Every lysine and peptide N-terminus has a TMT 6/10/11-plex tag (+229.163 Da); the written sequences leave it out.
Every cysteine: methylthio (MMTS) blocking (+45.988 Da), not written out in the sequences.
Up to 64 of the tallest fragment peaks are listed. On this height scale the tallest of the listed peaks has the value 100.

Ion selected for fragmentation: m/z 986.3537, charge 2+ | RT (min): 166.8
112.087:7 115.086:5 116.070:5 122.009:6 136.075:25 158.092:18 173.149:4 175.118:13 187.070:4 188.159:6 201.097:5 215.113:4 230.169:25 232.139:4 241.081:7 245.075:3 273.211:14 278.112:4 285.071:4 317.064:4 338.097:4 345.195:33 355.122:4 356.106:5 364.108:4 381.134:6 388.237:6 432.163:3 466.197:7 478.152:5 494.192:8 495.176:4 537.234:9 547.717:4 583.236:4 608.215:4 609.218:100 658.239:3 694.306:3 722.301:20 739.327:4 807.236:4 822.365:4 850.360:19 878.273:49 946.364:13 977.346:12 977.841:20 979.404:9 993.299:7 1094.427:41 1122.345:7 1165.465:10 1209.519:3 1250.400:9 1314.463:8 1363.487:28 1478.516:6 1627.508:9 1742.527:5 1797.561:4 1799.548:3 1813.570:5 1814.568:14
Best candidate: DCDLQEDACYNCGR
Estimated probability: 0.99
Elemental formula: C72[13C]4H119N20[15N]O28S6
Calculated mass: 1970.6962 Da
Mass error: -1.7 ppm
Matched intensity: 78%
Backbone bonds with an ion: 13 of 13
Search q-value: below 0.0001
Observed mass: 1970.693 Da
Order not shown by the fragments: none
Assigned peaks: 112.087 imm. R-NH3 | 136.075 imm. Y | 158.092 y1-NH3 | 175.118 y1 | 187.070 DA internal | 215.113 y2-NH3 | 230.169 tag ion | 232.139 y2 | 245.075 ED internal | 278.112 YN internal | 345.195 b1 | 364.108 y3-NH3 | 381.134 y3 | 466.197 a2 | 478.152 y4-NH3 | 494.192 b2 | 495.176 y4 | 609.218 b3 | 658.239 y5 | 694.306 a4 | 722.301 b4 | 807.236 y6 | 822.365 a5 | 850.360 b5 | 878.273 y7 | 977.346 p-H2O(2+) | 977.841 p-NH3(2+) | 979.404 b6 | 993.299 y8 | 1094.427 b7 | 1122.345 y9 | 1165.465 b8 | 1250.400 y10 | 1314.463 b9 | 1363.487 y11 | 1478.516 y12 | 1627.508 y13

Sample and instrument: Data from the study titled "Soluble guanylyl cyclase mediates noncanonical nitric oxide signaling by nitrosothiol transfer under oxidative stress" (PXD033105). Organisms in this study: Mus musculus and Rattus norvegicus. Digestion enzyme: trypsin. For these measurements the instrument was Q Exactive HF.